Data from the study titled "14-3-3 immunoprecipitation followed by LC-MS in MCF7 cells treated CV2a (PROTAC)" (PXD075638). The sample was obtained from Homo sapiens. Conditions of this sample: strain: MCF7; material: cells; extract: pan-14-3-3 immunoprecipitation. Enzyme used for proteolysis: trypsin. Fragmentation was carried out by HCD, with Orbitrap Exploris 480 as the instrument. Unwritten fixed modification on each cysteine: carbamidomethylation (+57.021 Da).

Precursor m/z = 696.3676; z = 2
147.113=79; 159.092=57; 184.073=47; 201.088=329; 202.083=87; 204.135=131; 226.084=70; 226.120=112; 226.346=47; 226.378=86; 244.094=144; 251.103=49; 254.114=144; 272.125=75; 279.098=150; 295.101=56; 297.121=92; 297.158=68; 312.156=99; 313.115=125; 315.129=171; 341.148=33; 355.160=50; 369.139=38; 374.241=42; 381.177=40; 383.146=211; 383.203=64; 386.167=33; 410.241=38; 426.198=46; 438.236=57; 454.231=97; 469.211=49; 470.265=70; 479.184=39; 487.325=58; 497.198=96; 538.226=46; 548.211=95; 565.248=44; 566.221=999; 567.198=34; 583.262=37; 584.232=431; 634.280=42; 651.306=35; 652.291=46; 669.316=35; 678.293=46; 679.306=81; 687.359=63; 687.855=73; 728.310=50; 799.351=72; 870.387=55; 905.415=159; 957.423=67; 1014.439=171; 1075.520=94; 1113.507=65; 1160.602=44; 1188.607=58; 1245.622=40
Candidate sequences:
1. RYGAPSSADLGLGK (90%)
Calculated mass: 1390.7205 Da
Precursor mass error: +0.1 ppm
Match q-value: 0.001
Protein match: Ataxin-1 (ATXN1, P54253)
Position in protein: 333-346
Protein's organism: Homo sapiens
Observed mass: 1390.721 Da
Order not fixed by the main ion series: R1-D9
Annotation:
y1 147.113
y2 204.135
y4 374.241
y5 487.325
b9 905.415
b11 1075.520
b12 1188.607
b13 1245.622
a12 1160.602
parent-18^2 687.359
parent-17^2 687.855
Apparently also in the isolation window: YDVGSAAYDTSDK (2+), giving b2 279.098, y5 565.248, y6 728.310, y7 799.351, y8 870.387, y9 957.423, y10 1014.439, y11 1113.507